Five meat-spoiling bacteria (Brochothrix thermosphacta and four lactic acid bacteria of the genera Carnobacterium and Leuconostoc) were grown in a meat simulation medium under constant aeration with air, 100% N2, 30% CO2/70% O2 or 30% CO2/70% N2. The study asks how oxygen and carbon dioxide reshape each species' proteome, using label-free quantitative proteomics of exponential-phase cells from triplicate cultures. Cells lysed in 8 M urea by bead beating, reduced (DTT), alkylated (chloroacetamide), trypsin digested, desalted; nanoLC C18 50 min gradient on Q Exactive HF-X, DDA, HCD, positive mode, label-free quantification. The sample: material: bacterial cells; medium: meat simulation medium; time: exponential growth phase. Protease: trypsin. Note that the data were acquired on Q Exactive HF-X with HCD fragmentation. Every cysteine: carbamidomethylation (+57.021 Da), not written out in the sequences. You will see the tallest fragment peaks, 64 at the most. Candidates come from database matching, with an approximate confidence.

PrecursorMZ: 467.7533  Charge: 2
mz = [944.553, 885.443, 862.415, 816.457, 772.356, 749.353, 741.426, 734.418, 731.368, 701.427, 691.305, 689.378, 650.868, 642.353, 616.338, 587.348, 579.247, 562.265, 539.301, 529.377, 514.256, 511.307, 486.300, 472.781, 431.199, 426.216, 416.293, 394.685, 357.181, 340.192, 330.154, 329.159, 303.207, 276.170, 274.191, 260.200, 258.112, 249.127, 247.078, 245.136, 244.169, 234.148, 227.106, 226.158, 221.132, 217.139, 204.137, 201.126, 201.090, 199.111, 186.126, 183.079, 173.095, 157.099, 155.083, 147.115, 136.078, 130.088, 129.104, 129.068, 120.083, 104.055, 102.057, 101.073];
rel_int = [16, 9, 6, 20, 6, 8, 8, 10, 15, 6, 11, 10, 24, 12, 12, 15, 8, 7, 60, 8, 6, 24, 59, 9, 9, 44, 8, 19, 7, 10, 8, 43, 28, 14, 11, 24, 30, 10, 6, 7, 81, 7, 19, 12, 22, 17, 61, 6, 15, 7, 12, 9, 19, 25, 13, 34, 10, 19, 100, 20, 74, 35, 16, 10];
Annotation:
mz,ion
147.115,y1
260.200,y2
486.300,y4
587.348,y5
734.418,y6
201.090,b2
129.104,y1-H2O
130.088,y1-NH3
183.079,b2-H2O
431.199,b4-H2O
102.057,a1
173.095,a2
340.192,internal PEI
120.083,Imm-F
Suggested sequence: EAFTPEIK, probability 0.99
Theoretical neutral mass: 933.4807 Da | Mass error: +12.1 ppm | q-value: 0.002 | Order not fixed by the main ion series: E1-A2, P5-E6
Looks chimeric with: RGDPLMDGSIDPK [z=3] - y2 244.169, b3 329.159, b4 426.216, b5 539.301, y6 616.338, y7 731.368, y8 862.415